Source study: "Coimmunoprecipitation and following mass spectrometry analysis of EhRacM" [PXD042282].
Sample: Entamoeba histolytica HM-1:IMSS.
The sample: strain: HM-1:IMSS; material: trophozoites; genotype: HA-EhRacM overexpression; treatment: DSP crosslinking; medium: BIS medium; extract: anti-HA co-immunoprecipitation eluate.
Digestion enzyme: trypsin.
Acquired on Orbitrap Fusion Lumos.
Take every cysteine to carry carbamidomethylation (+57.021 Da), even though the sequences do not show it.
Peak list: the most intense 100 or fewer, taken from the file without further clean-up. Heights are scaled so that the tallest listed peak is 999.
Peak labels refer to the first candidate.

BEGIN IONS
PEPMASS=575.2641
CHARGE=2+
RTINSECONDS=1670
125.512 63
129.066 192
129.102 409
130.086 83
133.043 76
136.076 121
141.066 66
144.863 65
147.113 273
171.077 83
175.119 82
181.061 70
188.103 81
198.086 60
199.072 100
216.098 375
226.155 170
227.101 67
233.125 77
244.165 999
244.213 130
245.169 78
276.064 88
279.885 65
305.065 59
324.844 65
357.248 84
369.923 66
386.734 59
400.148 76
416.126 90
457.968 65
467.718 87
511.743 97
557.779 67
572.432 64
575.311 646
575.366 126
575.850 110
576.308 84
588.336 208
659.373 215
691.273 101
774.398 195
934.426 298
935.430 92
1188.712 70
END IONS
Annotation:
m/z 244.165: y2
m/z 129.102: y1-H2O
m/z 216.098: b2
m/z 934.426: y9
m/z 147.113: y1
m/z 659.373: y7
m/z 588.336: y6
m/z 774.398: y8
m/z 226.155: y2-H2O
m/z 199.072: b2-NH3
m/z 935.430: y9 M+1
m/z 276.064: internal-CD
m/z 467.718: y9^2
m/z 357.248: y3
m/z 130.086: y1-NH3
m/z 188.103: a2
m/z 245.169: y2 M+1
m/z 133.043: C(cam) immonium
m/z 198.086: b2-H2O
Proposed peptides:
* TNCDASGSIPK | 0.99
Modifications: only the fixed ones
Calculated monoisotopic mass: 1148.5132 Da
Precursor mass error: +0.4 ppm
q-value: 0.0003
Source protein: Gal/GalNAc lectin heavy subunit, putative (EHI_046650, C4M7A1)
Protein's organism: Entamoeba histolytica
Measured neutral mass: 1148.514 Da
Stretches of unproven order: T1-N2, S6-S8